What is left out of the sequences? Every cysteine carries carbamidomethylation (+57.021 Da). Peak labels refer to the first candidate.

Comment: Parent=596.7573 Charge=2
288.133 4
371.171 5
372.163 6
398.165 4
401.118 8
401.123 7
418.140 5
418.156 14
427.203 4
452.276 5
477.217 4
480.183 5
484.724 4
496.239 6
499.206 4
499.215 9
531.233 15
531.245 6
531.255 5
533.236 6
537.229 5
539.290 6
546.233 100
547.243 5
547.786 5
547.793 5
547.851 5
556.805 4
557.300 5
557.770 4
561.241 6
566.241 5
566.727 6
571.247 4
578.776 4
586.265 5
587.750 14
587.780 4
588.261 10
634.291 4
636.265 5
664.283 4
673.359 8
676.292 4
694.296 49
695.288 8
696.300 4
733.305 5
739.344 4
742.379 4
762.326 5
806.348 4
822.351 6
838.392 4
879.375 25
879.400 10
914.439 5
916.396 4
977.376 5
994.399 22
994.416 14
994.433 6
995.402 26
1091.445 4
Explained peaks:
* 398.165 = PDGQ internal
* 401.123 = y2-NH3
* 418.156 = y2
* 499.215 = b5
* 531.233 = y3
* 537.229 = y8-H2O^2
* 546.233 = y8^2
* 587.750 = prec-H2O^2
* 694.296 = y4
* 822.351 = y5
* 879.375 = y6
* 977.376 = y7-NH3
* 994.399 = y7
* 995.402 = y7 iso1
* 1091.445 = y8
First choice: TPDGQYIY(+79.97)R (0.99)
Mods: phosphorylation on Y8 | Calculated monoisotopic mass: 1191.4962 Da | Mass error: +3.3 ppm | Intensity explained: 54% | Bond coverage: 7 of 8 | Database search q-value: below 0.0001 | Protein: Chromosome transmission fidelity protein 18 homolog (CHTF18, Q8WVB6) | Species: Homo sapiens | Residues the ladder does not order: Y8-R9

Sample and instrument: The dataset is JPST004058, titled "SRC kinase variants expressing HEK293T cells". The biological material was derived from Homo sapiens. Sample conditions: strain: HEK293T; material: cell lysate; extract: TiO2 phosphopeptide enrichment. Proteolysis: trypsin.